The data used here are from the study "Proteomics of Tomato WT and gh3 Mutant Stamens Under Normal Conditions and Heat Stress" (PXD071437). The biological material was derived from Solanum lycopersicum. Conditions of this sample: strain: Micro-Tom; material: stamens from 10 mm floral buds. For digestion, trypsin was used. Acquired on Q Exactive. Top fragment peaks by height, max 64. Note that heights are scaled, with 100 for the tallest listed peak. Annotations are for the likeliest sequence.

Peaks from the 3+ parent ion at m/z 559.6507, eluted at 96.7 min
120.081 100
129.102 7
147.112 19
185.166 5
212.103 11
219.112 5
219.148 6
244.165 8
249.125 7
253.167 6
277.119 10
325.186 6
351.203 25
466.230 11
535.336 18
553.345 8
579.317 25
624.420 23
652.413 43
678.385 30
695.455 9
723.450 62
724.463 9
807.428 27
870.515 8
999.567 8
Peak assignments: y1 +K 147.11, y3 +GF 351.20, y4 +D 466.23, y5 +I 579.32, y6 +V 678.39, y7 +E 807.43, b5 553.35, b6 +V 652.41, b7 +A 723.45, b8 +F 870.52, b9 +E 999.57, y1-H2O 129.10, b2-NH3 253.17, b5-H2O 535.34, a6 624.42, a7 695.46, internal-AF 219.11, internal-FE-CO 249.13, internal-FE 277.12, immonium F 120.08
Best hit: IRPVSVAFEVIDGFK
How sure: 99%
Intensity explained: 91% | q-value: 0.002 | Protein: Cysteine proteinase 3 (LOC101252200, A0A3Q7H8G2) | Location: 271-285 | Species: Solanum lycopersicum | Measured neutral mass: 1675.930 Da | Order taken from the database: I1-S5, G13-F14